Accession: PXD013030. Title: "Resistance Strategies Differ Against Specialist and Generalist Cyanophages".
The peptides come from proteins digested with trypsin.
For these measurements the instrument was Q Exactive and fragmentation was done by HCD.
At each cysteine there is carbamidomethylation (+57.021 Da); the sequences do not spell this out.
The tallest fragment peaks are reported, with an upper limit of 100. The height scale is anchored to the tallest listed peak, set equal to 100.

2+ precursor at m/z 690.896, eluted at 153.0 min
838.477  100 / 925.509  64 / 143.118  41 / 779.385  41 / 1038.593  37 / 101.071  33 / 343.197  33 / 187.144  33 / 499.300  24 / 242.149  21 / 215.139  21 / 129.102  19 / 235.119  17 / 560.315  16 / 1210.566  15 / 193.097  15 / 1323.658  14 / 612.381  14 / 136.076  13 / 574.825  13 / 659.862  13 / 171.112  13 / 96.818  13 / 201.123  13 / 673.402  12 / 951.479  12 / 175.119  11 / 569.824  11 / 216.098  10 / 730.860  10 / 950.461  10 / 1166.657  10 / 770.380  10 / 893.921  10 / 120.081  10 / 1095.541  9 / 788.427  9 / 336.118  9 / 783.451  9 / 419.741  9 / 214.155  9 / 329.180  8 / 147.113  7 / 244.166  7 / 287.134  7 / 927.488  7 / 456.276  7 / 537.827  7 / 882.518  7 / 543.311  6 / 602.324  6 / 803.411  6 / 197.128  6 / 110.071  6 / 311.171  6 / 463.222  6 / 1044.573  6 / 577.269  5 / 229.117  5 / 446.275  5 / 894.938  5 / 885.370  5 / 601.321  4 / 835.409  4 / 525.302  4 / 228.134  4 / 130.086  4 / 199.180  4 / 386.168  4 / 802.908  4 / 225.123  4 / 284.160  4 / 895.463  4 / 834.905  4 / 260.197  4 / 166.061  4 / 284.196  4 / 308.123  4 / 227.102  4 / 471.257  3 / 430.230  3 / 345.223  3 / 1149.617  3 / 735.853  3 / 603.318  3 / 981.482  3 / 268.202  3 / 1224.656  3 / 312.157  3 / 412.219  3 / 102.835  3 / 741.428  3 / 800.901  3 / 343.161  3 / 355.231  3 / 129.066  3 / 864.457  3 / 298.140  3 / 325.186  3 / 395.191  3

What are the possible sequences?
TLQLSPELPLNR (firm)

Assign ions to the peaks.
101.07 = Q immonium | 175.12 = y1 | 187.14 = a2 | 197.13 = b2-H2O | 215.14 = b2 | 311.17 = int(QLS-H2O) | 325.19 = b3-H2O | 329.18 = int(QLS) | 343.20 = b3 | 355.23 = int(LQL) | 419.74 = y7++ | 456.28 = b4 | 499.30 = y4 | 525.30 = b5-H2O | 543.31 = b5 | 574.83 = y10-H2O++ | 612.38 = y5 | 741.43 = y6 | 838.48 = y7 | 925.51 = y8 | 1038.59 = y9 | 1149.62 = y10-NH3 | 1166.66 = y10
Probably mixed in: GLINDPHLDGSYDINTGLR (3+), giving 171.11 = b2 | 284.20 = b3 | 345.22 = y3 | 446.28 = y4 | 560.32 = y5 | 673.40 = y6 | 788.43 = y7 | 1095.54 = y10 | 1210.57 = y11 | 1323.66 = y12